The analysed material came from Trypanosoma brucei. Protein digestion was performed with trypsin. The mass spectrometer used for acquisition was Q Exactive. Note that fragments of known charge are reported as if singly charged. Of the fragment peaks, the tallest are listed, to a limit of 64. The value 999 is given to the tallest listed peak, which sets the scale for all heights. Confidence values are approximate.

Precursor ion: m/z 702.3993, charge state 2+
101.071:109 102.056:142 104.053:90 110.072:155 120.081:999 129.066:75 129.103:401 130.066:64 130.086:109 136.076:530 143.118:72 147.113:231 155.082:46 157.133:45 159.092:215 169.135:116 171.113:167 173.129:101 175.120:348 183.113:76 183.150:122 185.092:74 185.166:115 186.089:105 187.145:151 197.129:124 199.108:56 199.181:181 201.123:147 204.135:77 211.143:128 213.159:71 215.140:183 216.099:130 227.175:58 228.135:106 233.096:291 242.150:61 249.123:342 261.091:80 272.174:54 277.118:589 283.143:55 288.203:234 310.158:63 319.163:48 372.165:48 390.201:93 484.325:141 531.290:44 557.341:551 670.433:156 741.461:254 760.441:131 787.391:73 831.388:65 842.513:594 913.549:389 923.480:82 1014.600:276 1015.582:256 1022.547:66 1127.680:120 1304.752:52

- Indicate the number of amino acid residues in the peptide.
  Peptide length = 13 residues.

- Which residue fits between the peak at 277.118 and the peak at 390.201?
  Peak-to-peak difference 113.083; matches leucine or isoleucine (L/I), residue mass 113.084.

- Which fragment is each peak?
  175.120 = y1 +R | 557.341 = y5 | 670.433 = y6 +I | 741.461 = y7 +A | 842.513 = y8 +T | 913.549 = y9 +A | 1014.600 = y10 +T | 1127.680 = y11 +L | 277.118 = b2 +FE | 390.201 = b3 +L | 249.123 = a2 | 183.150 = int IP-28 | 187.145 = int LT-28 | 197.129 = int LT-18 | 211.143 = int IP | 215.140 = int LT | 102.056 = Imm-E | 120.081 = Imm-F

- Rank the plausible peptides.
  {"FELTATAIPLTAR": "99%"}

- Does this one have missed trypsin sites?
  None present.

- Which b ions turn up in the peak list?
  b2 and b3.